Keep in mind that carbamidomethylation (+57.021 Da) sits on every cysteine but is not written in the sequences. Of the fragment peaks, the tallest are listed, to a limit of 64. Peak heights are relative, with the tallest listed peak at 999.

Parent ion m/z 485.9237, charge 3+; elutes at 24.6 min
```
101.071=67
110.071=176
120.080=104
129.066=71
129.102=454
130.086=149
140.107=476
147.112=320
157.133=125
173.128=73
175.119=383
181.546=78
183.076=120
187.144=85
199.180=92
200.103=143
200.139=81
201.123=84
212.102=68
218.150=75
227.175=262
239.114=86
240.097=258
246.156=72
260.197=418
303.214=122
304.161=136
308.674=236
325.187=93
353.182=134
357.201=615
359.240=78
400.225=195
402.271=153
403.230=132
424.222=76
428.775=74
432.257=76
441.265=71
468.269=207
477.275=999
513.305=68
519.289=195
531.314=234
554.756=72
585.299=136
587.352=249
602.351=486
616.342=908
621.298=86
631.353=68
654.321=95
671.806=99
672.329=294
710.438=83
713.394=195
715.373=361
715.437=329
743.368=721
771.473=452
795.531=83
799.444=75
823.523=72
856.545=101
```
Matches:
1. K[+56.0262]REDSAPPSSVAR, probability 0.75
2. none of these, probability 0.25
Ions assigned: 175.119 is y1, 246.156 is y2, 432.257 is y4, 519.289 is y5, 616.342 is y6, 308.674 is y6 2+, 713.394 is y7, 357.201 is y7 2+, 585.299 is b4, 672.329 is b5, 743.368 is b6, 654.321 is b5-H2O, 157.133 is a1, 715.373 is a6, 353.182 is int SAPP

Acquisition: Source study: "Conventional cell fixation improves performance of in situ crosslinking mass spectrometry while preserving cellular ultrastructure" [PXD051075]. The study's record names Escherichia coli and Homo sapiens. Sample details: strain: A549; material: cells; treatment: 4% formaldehyde fixation; dose: 1 mM labeling reagent; time: 30 min labeling; medium: Ham's F-12K with 10% FBS. The proteins underwent trypsin digestion. Fragmentation by HCD; spectra measured on Orbitrap Eclipse.